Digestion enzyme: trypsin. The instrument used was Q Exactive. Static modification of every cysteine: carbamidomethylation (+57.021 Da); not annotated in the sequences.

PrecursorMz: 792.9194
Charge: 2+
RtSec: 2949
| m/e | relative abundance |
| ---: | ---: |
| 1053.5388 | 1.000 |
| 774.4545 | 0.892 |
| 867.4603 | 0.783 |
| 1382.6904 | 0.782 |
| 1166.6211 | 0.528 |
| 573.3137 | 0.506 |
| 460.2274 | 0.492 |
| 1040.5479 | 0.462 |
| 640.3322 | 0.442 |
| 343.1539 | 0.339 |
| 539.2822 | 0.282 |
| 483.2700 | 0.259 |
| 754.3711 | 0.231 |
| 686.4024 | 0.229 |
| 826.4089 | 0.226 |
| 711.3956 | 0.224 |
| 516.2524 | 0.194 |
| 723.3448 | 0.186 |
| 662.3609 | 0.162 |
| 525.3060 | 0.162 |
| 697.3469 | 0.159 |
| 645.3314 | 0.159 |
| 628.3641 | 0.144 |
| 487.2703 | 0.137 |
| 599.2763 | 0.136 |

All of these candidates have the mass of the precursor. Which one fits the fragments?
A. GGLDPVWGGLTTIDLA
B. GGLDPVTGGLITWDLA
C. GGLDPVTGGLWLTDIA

GGLDPVTGGLWLTDIA, option C. Series b and y, matched ions: 3 for A, 6 for B and 8 for C.

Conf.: confident
Fragment annotation: 1053.54 is b11+, 867.46 is b10+, 1382.69 is b14+, 1166.62 is b12+, 640.33 is b7+, 539.28 is b6+, 754.37 is b9+, 525.31 is int(PVTGGL), 697.35 is b8+